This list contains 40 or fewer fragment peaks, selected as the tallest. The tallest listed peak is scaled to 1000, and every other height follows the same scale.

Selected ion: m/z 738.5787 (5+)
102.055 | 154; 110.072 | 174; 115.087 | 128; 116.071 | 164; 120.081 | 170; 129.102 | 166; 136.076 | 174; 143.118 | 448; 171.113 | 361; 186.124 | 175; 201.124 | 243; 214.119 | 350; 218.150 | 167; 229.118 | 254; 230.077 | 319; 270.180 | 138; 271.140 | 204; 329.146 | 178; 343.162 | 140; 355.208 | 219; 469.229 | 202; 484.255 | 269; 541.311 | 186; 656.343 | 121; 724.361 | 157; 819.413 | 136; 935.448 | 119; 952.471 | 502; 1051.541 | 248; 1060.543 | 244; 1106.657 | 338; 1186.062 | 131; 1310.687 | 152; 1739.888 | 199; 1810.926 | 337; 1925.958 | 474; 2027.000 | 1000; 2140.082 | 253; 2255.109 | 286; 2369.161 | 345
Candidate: not identified
Precursor neutral mass: 3687.857 Da

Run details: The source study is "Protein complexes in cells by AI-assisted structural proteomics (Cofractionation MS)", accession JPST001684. Sample: Bacillus subtilis subsp. subtilis str. 168. Sample details: strain: 168. The protease here was trypsin. Instrument: Q Exactive.